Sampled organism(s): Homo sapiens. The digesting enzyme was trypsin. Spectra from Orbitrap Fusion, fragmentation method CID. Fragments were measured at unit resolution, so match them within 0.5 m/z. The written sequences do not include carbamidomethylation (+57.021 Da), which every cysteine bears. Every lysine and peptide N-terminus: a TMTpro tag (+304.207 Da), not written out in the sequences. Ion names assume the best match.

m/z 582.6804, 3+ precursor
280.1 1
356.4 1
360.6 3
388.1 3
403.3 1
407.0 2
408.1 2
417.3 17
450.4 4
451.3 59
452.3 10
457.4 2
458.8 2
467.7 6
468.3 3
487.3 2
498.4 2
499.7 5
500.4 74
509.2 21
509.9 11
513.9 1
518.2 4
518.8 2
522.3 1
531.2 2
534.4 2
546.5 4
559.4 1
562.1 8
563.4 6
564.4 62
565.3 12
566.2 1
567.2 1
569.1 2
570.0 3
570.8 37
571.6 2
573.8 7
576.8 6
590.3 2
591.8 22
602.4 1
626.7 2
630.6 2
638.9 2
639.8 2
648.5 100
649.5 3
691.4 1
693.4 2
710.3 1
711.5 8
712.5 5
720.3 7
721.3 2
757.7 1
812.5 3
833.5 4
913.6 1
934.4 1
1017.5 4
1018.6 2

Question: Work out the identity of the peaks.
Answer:
407.0 → y4^2
417.3 → b5^2
451.3 → y1
452.3 → y1 M+1
457.4 → y5^2
458.8 → b6-18^2
509.2 → b7-18^2
546.5 → y2-18
564.4 → y2
565.3 → y2 M+1
591.8 → b8^2
648.5 → b9^2
711.5 → y3
712.5 → y3 M+1
720.3 → b4
721.3 → b4 M+1
812.5 → y4
833.5 → b5
913.6 → y5
1017.5 → b7-18

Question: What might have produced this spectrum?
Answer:
* SAEQLTTFLK	99%

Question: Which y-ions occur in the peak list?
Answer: y1, y2, y3, y4 and y5.

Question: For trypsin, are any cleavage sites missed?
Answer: Count: 0.

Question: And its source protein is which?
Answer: Protein furry homolog-like (FRYL, O94915), residues 1780 to 1789.